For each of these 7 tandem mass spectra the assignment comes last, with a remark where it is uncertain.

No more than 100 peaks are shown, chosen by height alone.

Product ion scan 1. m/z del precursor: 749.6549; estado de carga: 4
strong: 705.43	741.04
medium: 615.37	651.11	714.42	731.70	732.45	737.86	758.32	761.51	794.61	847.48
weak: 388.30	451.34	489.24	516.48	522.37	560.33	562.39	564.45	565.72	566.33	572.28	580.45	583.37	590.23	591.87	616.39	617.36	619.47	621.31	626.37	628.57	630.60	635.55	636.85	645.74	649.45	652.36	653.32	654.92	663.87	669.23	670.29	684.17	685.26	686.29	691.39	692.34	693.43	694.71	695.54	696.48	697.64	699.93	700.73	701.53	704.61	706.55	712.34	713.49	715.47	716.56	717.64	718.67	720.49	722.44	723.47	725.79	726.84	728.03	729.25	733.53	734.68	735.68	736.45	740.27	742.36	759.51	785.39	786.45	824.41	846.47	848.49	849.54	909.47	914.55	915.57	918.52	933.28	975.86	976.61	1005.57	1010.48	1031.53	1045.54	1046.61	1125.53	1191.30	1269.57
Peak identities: 615.37 is y5, 714.42 is y6, 785.39 is y7, 847.48 is b5, 975.86 is b12++, 696.48 is y6-H2O, 697.64 is y6-H2O isotope, 715.47 is y6 isotope, 786.45 is y7 isotope
Candidate: (tmtpro)-TLDNVAIVEEEK(tmtpro)MEAVPDVER via the M+1 peak (confidence 90%)
Molecular formula: C117[13C]14H218N28[15N]4O44S

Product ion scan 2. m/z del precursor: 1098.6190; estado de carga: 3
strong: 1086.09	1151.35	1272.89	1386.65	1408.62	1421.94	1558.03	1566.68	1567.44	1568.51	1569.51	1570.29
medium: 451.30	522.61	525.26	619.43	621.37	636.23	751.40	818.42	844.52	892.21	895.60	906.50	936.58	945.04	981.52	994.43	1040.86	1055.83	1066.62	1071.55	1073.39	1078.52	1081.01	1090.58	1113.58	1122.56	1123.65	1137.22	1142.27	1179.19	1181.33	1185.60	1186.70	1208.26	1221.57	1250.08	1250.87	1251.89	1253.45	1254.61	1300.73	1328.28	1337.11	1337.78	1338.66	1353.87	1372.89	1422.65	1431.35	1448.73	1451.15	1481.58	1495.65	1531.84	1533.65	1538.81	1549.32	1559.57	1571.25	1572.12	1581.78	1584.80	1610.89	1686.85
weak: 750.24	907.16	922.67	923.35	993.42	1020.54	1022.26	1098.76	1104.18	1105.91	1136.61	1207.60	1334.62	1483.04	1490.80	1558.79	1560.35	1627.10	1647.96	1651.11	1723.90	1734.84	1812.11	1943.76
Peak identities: 451.30 is y1, 621.37 is y3, 936.58 is y6, 993.42 is y7, 1122.56 is y8, 1812.11 is y12, 1113.58 is y16++, 1185.60 is y18++, 1250.08 is y19++, 1251.89 is b7, 1538.81 is b10, 1086.09 is b13++, 1179.19 is b15++, 1207.60 is b16++, 1337.11 is b18++, 1386.65 is b19++, 1421.94 is b20++, 895.60 is a3, 906.50 is y12++ or b3-NH3, 1123.65 is y8 isotope
Candidate: (tmtpro)-GK(tmtpro)EGSALTEGAK(tmtpro)EEGGEEVAK(tmtpro) via the M+1 peak (confidence 99%)
Molecular formula: C117[13C]28H242N28[15N]8O48

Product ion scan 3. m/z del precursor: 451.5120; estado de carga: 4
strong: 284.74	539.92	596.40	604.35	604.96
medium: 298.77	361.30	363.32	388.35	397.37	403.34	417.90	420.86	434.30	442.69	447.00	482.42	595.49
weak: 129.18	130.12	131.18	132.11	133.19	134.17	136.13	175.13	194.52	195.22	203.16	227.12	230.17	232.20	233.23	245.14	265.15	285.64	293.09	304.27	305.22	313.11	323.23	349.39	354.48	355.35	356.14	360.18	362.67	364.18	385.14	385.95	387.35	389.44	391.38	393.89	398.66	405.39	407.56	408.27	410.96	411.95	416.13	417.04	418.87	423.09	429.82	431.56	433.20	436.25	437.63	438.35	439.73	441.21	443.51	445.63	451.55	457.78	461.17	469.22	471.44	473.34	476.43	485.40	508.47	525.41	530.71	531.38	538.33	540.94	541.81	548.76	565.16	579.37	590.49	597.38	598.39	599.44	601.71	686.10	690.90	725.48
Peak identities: 304.27 is y2++, 361.30 is y3++, 417.90 is y4++, 482.42 is y5++, 539.92 is y6++, 604.35 is y7++, 403.34 is y7+++, 457.78 is y8+++, 596.40 is b2, 298.77 is b2++, 363.32 is b3++, 420.86 is b4++, 485.40 is b5++, 595.49 is y7-H2O++, 447.00 is precursor-H2O++++, 597.38 is b2 isotope
Candidate: K(tmtpro)YEDEINK(tmtpro)R (confidence 95%)
Molecular formula: C67[13C]14H133N17[15N]4O24

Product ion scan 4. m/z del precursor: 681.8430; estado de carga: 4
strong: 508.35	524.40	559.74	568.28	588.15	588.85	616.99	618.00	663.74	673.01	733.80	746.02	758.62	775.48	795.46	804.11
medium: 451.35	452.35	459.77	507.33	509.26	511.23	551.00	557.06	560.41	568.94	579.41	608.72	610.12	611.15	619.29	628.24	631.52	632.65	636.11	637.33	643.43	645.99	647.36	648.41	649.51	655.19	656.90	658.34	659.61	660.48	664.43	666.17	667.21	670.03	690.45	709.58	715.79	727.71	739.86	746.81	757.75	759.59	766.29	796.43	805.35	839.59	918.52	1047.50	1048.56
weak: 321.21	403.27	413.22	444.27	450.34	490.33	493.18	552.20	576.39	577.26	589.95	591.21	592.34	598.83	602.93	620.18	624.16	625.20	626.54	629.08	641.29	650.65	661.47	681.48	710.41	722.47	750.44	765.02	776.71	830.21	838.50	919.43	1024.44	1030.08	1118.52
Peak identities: 451.35 is y1, 508.35 is y2, 579.41 is y3, 838.50 is y6, 568.28 is y9++, 775.48 is y13++, 804.11 is y14++, 839.59 is y15++, 619.29 is b3, 690.45 is b4, 918.52 is b6, 1047.50 is b7, 524.40 is b7++, 616.99 is b10++, 746.02 is b12++, 795.46 is b13++, 452.35 is y1 isotope, 509.26 is y2 isotope, 919.43 is b6 isotope, 1048.56 is b7 isotope
Candidate: (tmtpro)-GQEADLEAGGEEVPEAN(deam)GSAGK(tmtpro) (confidence 95%)
Molecular formula: C101[13C]14H184N26[15N]4O45

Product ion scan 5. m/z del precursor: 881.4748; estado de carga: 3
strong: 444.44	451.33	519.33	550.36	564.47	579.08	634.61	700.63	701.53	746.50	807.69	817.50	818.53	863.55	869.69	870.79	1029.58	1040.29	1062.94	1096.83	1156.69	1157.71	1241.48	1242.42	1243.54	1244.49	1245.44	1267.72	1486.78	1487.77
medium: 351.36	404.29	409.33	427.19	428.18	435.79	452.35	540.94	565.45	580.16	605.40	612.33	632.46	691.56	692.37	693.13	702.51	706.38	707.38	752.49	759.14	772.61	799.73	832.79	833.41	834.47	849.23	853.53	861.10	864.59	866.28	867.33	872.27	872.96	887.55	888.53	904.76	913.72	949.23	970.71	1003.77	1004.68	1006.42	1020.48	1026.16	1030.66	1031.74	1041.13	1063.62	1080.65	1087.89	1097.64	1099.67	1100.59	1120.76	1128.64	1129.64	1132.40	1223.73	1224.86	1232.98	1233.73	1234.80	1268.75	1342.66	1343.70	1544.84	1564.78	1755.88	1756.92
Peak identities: no assignments
Candidate: no confident match

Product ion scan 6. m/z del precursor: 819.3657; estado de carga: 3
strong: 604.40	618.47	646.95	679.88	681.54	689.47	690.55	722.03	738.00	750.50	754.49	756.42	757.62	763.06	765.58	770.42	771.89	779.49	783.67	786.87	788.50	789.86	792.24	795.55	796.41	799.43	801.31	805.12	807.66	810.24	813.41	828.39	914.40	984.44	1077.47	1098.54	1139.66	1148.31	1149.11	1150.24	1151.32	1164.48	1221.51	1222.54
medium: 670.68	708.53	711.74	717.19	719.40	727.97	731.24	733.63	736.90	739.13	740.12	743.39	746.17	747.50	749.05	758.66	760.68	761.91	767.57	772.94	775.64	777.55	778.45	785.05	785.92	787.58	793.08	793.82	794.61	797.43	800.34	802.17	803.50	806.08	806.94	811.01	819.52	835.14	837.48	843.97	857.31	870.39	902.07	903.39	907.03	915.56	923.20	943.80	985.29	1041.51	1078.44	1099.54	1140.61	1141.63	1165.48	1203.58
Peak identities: 770.42 is y8, 857.31 is y9, 914.40 is y10, 1077.47 is y11, 1164.48 is y12, 1221.51 is y13, 679.88 is y14++, 708.53 is y15++, 736.90 is y16++, 793.82 is y18++, 756.42 is b5, 870.39 is b7, 984.44 is b9, 1041.51 is b10, 1098.54 is b11, 618.47 is b12++, 646.95 is b13++, 690.55 is b14++, 771.89 is b15++, 843.97 is b17++, 1141.63 is b24++, 915.56 is y10 isotope, 985.29 is b9 isotope, 1078.44 is y11 isotope, 1099.54 is b11 isotope, 1165.48 is y12 isotope, 1222.54 is y13 isotope
Candidate: (tmtpro)-GSYGSGGGGGGHGSYGSGSSSGGYR (confidence 99%)
Molecular formula: C94[13C]7H147N31[15N]2O39

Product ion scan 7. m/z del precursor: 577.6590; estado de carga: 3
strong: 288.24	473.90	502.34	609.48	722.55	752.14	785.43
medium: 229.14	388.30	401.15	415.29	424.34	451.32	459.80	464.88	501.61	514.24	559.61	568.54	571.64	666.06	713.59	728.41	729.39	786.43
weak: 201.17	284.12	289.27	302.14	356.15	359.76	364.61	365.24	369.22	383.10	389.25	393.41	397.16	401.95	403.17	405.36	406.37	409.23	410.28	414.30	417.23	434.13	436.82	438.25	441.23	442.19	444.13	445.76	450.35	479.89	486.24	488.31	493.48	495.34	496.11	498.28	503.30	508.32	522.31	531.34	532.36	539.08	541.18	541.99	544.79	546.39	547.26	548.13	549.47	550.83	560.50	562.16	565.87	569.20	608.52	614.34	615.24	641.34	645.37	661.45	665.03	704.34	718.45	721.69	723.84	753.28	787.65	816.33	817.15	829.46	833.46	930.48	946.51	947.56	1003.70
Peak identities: 288.24 is y2, 403.17 is y3, 502.34 is y4, 728.41 is y6, 785.43 is y7, 393.41 is y7++, 609.48 is y8++, 666.06 is y9++, 752.14 is y11++, 229.14 is b2, 401.15 is b4, 514.24 is b5, 946.51 is b6, 473.90 is b6++, 550.83 is b8++, 665.03 is b10++, 722.55 is b11++, 614.34 is y5-NH3, 201.17 is a2, 486.24 is a5, 401.95 is b4 isotope, 503.30 is y4 isotope, 729.39 is y6 isotope, 786.43 is y7 isotope, 947.56 is b6 isotope
Candidate: VEGDLK(tmtpro)GPEVDIR (confidence 99%)
Molecular formula: C69[13C]7H128N18[15N]2O25

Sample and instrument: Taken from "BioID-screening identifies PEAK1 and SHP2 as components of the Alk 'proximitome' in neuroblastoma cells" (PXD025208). This sample is of Homo sapiens origin. The study used BioID proximity labelling to identify proteins near the receptor tyrosine kinase ALK in neuroblastoma cells. Cells expressing inducible ALK-BirA* fusions were stimulated with ALKAL ligands with or without the ALK inhibitor lorlatinib. Biotinylated proteins were pulled down and quantified by TMT multiplexing. Experimental condition: strain: neuroblastoma cell line expressing inducible ALK-BirA*; material: cells; extract: streptavidin pull-down of biotinylated proteins. Proteolysis was carried out with trypsin. How were the spectra acquired? On Orbitrap Fusion Lumos, using CID. Fragment masses are of low resolution, good to about 0.5 m/z.